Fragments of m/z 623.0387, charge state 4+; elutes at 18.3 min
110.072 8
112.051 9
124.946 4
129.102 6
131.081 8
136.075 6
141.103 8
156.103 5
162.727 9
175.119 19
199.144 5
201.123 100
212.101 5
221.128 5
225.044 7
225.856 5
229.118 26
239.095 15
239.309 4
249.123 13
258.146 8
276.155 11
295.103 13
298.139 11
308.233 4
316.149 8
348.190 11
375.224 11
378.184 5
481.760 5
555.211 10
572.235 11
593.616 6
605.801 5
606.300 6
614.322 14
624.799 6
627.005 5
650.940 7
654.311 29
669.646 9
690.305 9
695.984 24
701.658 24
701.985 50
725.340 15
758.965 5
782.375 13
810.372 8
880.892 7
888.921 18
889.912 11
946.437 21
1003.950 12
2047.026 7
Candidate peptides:
1. DISAPNDGTAQRTENHGAPAC[Propionamide]HR | 35%
Measured neutral mass: 2488.126 Da
Matched peaks: y1 at 175.12, y5 at 654.31, y6 at 725.34, y7 at 782.38, y16++ at 888.92, y17++ at 946.44, y19+++ at 701.66, b2 at 229.12, b3 at 316.15, b3-H2O at 298.14, a2 at 201.12, internal-PN at 212.10, imm(H) at 110.07

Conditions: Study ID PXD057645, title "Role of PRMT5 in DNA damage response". Source species: Homo sapiens. The sample: treatment: untreated. The sample was digested using trypsin. Recorded with HCD fragmentation (instrument: Orbitrap Exploris 240).